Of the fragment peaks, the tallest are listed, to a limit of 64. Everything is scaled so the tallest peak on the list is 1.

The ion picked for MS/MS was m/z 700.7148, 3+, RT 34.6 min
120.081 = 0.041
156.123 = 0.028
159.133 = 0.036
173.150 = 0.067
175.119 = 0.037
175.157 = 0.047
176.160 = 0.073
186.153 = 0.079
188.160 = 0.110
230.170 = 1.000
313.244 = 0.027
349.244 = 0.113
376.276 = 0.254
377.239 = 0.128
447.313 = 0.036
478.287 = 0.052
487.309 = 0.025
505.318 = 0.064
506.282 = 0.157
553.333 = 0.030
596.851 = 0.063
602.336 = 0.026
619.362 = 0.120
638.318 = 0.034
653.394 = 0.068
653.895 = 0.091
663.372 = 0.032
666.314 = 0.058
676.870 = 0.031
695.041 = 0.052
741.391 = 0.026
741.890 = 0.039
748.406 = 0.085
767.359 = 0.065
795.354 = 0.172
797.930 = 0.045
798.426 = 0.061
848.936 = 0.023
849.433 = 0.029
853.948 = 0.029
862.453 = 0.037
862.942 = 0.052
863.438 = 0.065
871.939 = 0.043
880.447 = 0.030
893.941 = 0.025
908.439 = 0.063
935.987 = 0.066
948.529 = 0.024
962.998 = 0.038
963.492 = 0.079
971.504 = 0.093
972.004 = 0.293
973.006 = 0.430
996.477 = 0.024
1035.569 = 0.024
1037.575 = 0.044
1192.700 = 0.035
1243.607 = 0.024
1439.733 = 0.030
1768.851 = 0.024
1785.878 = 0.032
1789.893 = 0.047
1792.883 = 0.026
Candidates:
1. (tmt)-FEC(cam)EISK(tmt)ENEK(tmt) (prob. 99%)
PTMs: a TMT 6/10/11-plex tag on the N-terminus, carbamidomethylation on C3, a TMT 6/10/11-plex tag on K7 and a TMT 6/10/11-plex tag on K11
Elemental formula: C83[13C]12H153N18[15N]3O29S
Theoretical neutral mass: 2099.1177 Da
Mass error: +2.3 ppm
Intensity explained: 59%
Protein: Titin (Ttn, A2ASS6)
Protein's organism: Mus musculus
Order taken from the database: none
Explained peaks: 120.081 imm F | 230.170 cleaved tag | 349.244 a(1) | 376.276 y(1) | 377.239 b(1) | 478.287 a(2) | 487.309 y(2)-H2O | 505.318 y(2) | 506.282 b(2) | 553.333 y(5)++ | 596.851 y(6)++ | 602.336 y(3)-NH3 | 619.362 y(3) | 638.318 a(3) | 653.394 y(7)++ | 653.895 y(7)++ 13C | 666.314 b(3) | 676.870 b(7)++ | 695.041 p-NH3+++ | 741.391 b(8)++ | 741.890 b(8)++ 13C | 748.406 y(4) | 767.359 a(4) | 795.354 b(4) | 797.930 y(9)++ | 798.426 y(9)++ 13C | 862.453 y(10)++ | 880.447 a(5) | 908.439 b(5) | 1192.700 y(6)

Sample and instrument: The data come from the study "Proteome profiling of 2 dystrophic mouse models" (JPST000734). Sample from Mus musculus. Protein cleavage by trypsin. Peptides were fragmented with HCD and the spectra were recorded on Q Exactive.